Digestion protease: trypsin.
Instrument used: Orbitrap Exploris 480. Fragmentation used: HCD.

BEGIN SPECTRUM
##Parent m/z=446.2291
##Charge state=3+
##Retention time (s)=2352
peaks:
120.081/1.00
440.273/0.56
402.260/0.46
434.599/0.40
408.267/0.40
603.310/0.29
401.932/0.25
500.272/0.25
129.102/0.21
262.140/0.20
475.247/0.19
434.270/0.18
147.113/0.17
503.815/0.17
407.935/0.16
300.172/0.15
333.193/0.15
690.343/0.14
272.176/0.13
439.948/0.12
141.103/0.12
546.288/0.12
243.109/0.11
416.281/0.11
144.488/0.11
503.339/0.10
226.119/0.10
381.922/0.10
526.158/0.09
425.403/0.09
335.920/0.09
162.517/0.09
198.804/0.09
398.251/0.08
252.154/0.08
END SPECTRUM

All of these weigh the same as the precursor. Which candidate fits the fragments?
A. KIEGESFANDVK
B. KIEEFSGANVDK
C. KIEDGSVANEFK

Answer: B (KIEEFSGANVDK).

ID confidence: 99%
Labelled peaks:
| m/z | ion |
|---|---|
| 120.081 | Imm-F |
| 603.310 | y6 |
| 500.272 | b4 |
| 129.102 | y1-H2O |
| 262.140 | y2 |
| 475.247 | y4 |
| 147.113 | y1 |
| 690.343 | y7 |
| 546.288 | y5 |
| 243.109 | internal GAN |